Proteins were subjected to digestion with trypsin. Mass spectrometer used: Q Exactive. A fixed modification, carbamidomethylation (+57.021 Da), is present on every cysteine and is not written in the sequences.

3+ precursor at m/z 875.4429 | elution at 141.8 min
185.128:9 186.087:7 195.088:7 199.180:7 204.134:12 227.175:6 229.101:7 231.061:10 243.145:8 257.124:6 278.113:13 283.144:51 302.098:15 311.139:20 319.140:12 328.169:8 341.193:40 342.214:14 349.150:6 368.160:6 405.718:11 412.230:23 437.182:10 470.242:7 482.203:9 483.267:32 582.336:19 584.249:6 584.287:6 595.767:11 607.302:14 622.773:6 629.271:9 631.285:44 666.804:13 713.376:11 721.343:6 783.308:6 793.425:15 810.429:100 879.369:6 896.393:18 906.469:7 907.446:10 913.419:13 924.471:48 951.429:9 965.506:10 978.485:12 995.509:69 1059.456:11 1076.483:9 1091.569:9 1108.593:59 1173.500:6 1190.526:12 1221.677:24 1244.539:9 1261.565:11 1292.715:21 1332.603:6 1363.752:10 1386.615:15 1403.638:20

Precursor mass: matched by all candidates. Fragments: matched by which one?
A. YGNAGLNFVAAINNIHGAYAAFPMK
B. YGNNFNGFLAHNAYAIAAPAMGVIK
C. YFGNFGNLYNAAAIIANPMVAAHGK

Selected: C, YFGNFGNLYNAAAIIANPMVAAHGK. b and y ions with a match: 0 for A, 0 for B and 24 for C.

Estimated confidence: 0.99
Peak labels: 810.429 [y8]; 995.509 [y10]; 1108.593 [y11]; 283.144 [a2]; 924.471 [y9]; 341.193 [y3]; 483.267 [y5]; 1221.677 [y12]; 412.230 [y4]; 1292.715 [y13]; 311.139 [b2]; 1403.638 [b13]; 582.336 [y6]; 896.393 [b8-NH3]; 1386.615 [b13-NH3]; 607.302 [internal PMVAAH]; 913.419 [b8]; 278.113 [internal YN]; 204.134 [y2]; 319.140 [internal FGN]; 978.485 [y10-NH3]; 1190.526 [b10]; 1059.456 [b9-NH3]; 405.718 [y8++]; 713.376 [y7]; 1261.565 [b11]; 907.446 [y9-NH3]; 1363.752 [y14]; 1244.539 [b11-NH3]; 185.128 [internal AI]; 1091.569 [y11-NH3]; 629.271 [b5]; 1076.483 [b9]; 482.203 [b4]; 328.169 [internal PMV]; 195.088 [internal HG]; 186.087 [internal NA]; 229.101 [internal PM]; 199.180 [internal II-CO]; 470.242 [internal PMVAA]; 368.160 [b3]; 1332.603 [b12]; 349.150 [internal YNA]; 227.175 [internal II]; 783.308 [b7-NH3]; 1173.500 [b10-NH3]; 257.124 [internal NAA]